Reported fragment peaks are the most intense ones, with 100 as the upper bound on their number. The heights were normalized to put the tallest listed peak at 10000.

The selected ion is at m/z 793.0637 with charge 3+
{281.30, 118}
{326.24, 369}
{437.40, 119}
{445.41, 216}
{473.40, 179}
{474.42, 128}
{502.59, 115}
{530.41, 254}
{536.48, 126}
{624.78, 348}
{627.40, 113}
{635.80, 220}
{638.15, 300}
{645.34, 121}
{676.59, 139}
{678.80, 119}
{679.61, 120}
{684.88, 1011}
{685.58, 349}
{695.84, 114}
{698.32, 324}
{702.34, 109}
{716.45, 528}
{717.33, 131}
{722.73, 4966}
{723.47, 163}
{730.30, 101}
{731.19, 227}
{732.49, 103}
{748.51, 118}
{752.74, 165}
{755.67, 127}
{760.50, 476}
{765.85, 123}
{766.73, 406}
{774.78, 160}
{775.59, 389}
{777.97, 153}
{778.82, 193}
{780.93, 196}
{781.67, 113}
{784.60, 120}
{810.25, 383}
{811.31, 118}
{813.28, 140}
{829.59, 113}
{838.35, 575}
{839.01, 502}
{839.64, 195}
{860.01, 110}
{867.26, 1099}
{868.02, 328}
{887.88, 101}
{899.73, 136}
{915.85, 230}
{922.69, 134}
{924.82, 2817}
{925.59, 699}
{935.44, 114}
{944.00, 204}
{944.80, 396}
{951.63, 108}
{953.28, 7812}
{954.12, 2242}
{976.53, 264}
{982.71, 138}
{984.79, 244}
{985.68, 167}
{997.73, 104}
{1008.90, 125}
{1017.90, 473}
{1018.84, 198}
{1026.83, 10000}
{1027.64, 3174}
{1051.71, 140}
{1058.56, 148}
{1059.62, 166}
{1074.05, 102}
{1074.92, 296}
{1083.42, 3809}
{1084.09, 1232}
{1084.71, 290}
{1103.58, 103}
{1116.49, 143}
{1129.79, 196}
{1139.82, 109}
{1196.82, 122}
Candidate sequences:
  VLIFGN[+0.9840]GGSAADSQHFATELVSR (prob. 90%)
Mods: deamidation on N6; Monoisotopic mass: 2376.1710 Da; Share of listed intensity explained: 63%; Observed mass: 2376.169 Da
Fragment annotation: b3 at 326.24, a4 at 445.41, y19+++ at 635.80, y11++ at 638.15, y20+++ at 684.88, y21+++ at 722.73, y14++ at 766.73, y7 at 775.59, y16++ at 838.35, y17++ at 867.26, y18++ at 924.82, y19++ at 953.28, y20++ at 1026.83, y21++ at 1083.42

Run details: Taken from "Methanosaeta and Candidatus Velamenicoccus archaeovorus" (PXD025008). Metaproteomics of a methanogenic limonene-degrading enrichment culture containing Methanosaeta and the Omnitrophica (OP3) epibiont Candidatus Velamenicoccus archaeovorus, to study its predatory metabolism. Two replicate cultures were split by differential centrifugation into three cell fractions (10kS cells, 100S aggregates, 100S cells), each separated by SDS-PAGE into 10 gel slices. Sample conditions: run type: fraction series; organism: Methanosaeta and Candidatus Velamenicoccus archaeovorus (enrichment culture); material: cells; medium: methanogenic medium with limonene as carbon source; fraction: gel slice 10. Proteins were cut into peptides with trypsin. Spectra were acquired by CID fragmentation; the instrument was LTQ Orbitrap Velos. Fragment tolerance: 0.5 m/z.